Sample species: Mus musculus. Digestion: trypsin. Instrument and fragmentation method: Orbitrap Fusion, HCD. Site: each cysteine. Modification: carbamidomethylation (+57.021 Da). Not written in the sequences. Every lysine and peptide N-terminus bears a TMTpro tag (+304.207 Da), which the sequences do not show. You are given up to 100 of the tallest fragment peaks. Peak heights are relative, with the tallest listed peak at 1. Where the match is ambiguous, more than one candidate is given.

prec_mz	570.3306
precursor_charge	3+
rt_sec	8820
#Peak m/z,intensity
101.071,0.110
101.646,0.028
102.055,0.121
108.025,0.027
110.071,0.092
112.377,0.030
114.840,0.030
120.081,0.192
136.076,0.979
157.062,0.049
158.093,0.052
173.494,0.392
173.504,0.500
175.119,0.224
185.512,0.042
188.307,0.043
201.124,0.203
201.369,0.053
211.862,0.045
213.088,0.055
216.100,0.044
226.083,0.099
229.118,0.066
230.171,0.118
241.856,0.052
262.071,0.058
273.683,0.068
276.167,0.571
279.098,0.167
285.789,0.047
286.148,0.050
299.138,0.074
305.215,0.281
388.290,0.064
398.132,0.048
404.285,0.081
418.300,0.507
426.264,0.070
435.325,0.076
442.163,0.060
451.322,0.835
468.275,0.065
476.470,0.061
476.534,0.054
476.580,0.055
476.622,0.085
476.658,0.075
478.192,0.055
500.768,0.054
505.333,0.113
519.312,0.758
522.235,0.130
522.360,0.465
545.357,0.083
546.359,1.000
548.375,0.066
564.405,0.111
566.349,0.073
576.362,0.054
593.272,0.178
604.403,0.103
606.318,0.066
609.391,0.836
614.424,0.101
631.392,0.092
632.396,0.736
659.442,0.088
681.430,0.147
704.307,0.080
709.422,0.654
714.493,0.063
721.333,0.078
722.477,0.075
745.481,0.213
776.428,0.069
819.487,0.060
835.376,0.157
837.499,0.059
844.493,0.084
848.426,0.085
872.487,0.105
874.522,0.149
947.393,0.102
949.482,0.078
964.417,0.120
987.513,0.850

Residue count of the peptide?
Length: 9 residues.

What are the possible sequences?
1. LQYYDISAK	very high

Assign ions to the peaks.
ion	m/z
y(1)	451.322
y(2)	522.360
y(3)	609.391
y(4)	722.477
y(5)	837.499
b(1)	418.300
b(2)	546.359
b(3)	709.422
b(4)	872.487
b(5)	987.513
y(2)-NH3	505.333
y(5)-H2O	819.487
a(3)	681.430
a(4)	844.493
IS internal	201.124
DI internal	229.118
YD internal	279.098
YYD internal	442.163
immonium Q	101.071
immonium Y	136.076
cleaved tag	305.215